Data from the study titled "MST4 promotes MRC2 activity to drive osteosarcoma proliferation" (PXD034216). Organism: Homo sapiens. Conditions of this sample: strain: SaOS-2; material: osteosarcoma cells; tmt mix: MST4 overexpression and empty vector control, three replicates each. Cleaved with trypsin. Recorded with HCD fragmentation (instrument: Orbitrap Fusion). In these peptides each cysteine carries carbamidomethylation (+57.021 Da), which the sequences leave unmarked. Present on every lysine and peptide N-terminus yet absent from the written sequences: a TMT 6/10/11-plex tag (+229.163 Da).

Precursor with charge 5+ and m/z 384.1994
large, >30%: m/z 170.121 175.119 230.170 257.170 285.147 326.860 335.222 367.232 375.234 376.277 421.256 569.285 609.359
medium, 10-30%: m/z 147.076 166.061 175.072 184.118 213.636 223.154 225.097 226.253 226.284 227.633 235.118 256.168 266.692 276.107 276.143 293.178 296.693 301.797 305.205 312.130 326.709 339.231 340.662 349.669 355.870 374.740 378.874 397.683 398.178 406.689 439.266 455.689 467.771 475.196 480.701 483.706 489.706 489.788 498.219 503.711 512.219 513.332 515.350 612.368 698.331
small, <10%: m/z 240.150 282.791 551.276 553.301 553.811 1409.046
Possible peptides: {"HSDEND[-18.0106]GGQPHKR": 0.85}
Calculated monoisotopic mass: 1915.9655 Da; Precursor error: -2.5 ppm; Explained intensity: 51%; Bond coverage: 11 of 12; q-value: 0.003
Fragment assignments: 175.119 -> y1, 266.692 -> y2++, 335.222 -> y3++, 256.168 -> y4+++, 553.301 -> y8++, 367.232 -> b1, 184.118 -> b1++, 227.633 -> b2++, 569.285 -> b3, 285.147 -> b3++, 698.331 -> b4, 349.669 -> b4++, 406.689 -> b5++, 483.706 -> b7++, 512.219 -> b8++, 515.350 -> y2-NH3, 326.709 -> y3-NH3++, 375.234 -> y4-NH3++, 439.266 -> y5-NH3++, 467.771 -> y6-NH3++, 551.276 -> b3-H2O, 276.143 -> b3-H2O++, 340.662 -> b4-H2O++, 397.683 -> b5-H2O++, 398.178 -> b5-NH3++, 475.196 -> b7-NH3++, 503.711 -> b8-NH3++, 339.231 -> a1, 235.118 -> internal PH, 230.170 -> intact tag